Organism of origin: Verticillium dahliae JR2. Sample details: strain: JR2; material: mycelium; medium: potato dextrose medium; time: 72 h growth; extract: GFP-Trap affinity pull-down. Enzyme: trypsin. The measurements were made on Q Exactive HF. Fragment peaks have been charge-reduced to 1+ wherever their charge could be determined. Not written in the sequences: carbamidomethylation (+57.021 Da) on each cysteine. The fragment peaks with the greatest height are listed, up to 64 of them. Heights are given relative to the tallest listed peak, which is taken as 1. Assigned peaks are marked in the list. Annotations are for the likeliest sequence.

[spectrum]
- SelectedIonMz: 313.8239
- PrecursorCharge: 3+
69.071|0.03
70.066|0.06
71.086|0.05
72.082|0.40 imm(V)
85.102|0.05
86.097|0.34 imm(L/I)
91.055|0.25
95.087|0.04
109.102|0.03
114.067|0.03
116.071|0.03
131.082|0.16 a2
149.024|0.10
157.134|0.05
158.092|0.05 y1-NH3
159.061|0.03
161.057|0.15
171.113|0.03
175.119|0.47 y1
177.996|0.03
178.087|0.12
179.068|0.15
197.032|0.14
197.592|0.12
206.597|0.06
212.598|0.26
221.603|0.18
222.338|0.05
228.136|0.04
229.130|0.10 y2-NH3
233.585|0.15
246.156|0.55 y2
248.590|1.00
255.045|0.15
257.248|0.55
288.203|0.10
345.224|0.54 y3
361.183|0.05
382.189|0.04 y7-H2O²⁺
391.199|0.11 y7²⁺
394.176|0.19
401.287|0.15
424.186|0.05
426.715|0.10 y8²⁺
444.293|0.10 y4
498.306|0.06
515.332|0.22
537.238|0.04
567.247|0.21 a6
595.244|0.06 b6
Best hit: SAIADVVAR + a calcium ion in place of two protons (+37.947 Da) (site open)
Assignment confidence: highly likely
Species: Verticillium dahliae